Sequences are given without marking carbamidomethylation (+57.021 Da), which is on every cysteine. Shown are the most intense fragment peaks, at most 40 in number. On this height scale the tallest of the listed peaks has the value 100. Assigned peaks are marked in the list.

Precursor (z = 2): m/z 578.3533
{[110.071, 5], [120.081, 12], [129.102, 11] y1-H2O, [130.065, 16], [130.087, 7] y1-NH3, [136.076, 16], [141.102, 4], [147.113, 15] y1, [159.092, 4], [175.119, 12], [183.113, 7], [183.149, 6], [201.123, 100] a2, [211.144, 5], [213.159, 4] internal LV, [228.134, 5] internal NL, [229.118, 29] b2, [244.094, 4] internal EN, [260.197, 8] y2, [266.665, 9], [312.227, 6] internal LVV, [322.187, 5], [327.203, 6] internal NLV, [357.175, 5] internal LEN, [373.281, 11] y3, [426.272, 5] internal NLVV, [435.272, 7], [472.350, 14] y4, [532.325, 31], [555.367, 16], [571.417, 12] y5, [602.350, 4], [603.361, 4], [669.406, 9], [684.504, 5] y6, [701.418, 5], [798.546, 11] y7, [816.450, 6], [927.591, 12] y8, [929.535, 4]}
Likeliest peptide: DLENLVVLIK - 0.99
Modified residues: none | Formula: C53H94N12O16 | Calculated monoisotopic mass: 1154.6911 Da | Precursor error: +0.8 ppm | From protein: Citrate hydro-lyase (GEV33_003536, A0A8J6HPP6)

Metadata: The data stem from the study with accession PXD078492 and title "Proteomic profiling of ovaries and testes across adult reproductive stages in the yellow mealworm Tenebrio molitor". The sample under study is from Tenebrio molitor. Conditions of this sample: material: ovary; time: 1 days post-eclosion. Proteolytic enzyme: trypsin. Instrument used: Q Exactive HF. Fragmentation used: HCD.